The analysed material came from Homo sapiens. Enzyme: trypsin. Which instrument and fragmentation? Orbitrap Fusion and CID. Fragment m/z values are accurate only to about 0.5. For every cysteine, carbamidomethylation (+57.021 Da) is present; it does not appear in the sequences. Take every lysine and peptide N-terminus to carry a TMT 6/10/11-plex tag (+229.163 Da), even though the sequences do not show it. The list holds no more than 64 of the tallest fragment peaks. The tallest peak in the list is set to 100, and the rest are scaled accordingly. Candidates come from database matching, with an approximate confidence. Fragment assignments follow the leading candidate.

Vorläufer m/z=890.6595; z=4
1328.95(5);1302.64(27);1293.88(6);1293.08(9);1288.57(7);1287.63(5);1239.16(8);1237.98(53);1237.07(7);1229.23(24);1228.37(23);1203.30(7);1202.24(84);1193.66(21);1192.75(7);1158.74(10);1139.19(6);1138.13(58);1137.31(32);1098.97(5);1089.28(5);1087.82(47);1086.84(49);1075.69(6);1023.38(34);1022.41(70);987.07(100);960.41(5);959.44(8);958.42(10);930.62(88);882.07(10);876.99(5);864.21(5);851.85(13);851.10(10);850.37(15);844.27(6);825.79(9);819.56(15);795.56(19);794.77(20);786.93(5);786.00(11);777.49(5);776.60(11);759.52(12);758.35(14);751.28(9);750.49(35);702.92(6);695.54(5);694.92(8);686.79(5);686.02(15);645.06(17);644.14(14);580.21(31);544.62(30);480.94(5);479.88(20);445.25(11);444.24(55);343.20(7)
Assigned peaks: 702.92: y11++; 776.60: y12++ +F; 1022.41: y16++; 1086.84: y17++ +E; 1137.31: y18++ +T; 1237.07: y20++ +AE; 343.20: b1 +L; 444.24: b2 +T; 758.35: b5 +PGC; 958.42: b7 +EA; 479.88: b7++; 1158.74: b9 +EA; 1287.63: b10 +E; 694.92: b11++ +T; 851.85: b14++ +EAI; 1288.57: y10-NH3; 445.25: b2 isotope
Proposed sequence: LTPGCEAEAETEAICFFVQQFTDMEHNR
Certainty: fairly high, 90%
Not ruled out: none in contention
PTMs: only the fixed ones
Formula: C150[13C]4H232N39[15N]O51S3
Share of listed intensity explained: 26%
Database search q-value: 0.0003
Source protein: Fatty acid synthase (FASN, P49327)
Observed mass: 3558.609 Da
Stretches of unproven order: P3-C5, E6-A7, A13-I14, C15-F16, V18-R28